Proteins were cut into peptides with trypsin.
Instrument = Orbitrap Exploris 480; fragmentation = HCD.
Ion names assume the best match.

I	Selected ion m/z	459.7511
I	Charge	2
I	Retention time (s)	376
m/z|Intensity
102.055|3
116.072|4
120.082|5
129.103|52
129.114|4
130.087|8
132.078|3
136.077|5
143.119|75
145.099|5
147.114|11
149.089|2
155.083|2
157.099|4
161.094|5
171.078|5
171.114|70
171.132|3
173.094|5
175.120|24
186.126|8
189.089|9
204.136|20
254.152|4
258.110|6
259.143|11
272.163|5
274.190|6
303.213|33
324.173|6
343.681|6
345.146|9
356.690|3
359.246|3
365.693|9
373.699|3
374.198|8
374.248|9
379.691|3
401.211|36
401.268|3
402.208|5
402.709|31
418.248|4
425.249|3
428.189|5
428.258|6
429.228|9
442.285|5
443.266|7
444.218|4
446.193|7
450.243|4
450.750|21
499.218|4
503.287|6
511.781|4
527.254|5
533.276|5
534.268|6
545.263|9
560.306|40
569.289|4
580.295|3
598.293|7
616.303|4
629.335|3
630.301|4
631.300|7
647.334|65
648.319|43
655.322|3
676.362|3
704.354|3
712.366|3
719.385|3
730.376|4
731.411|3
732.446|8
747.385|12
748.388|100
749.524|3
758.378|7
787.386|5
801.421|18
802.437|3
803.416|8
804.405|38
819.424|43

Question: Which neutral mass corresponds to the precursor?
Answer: The m/z less the proton mass (1.00728), all multiplied by 2, is 917.488 Da.

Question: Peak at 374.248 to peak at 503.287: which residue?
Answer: Gap: 129.039 | Match: glutamate (E) | Residue mass: 129.043

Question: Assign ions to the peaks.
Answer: 147.114: y1 +K, 204.136: y2 +G, 374.248: y4 +AV, 503.287: y5 +E, 560.306: y6 +G, 647.334: y7 +S, 324.173: y7²⁺, 748.388: y8 +T, 819.424: y9 +A, 171.114: b2 +VA, 272.163: b3 +T, 545.263: b6 +SGE, 616.303: b7 +A, 129.103: y1-H2O, 130.087: y1-NH3, 186.126: y2-H2O, 629.335: y7-H2O, 730.376: y8-H2O, 365.693: y8-H2O²⁺, 801.421: y9-H2O, 401.211: y9-H2O²⁺, 254.152: b3-H2O, 527.254: b6-H2O, 598.293: b7-H2O, 143.119: a2, 450.750: p-H2O²⁺, 145.099: int(AT-CO), 155.083: int(AT-H2O), 157.099: int(VG), 161.094: int(TS-CO), 171.078: int(TS-H2O), 173.094: int(AT), 189.089: int(TS), 258.110: int(GEA), 345.146: int(SGEA), 102.055: imm(E)

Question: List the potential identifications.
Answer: VATSGEAVGK
Estimated probability: 99%

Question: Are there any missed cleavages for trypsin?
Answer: Zero.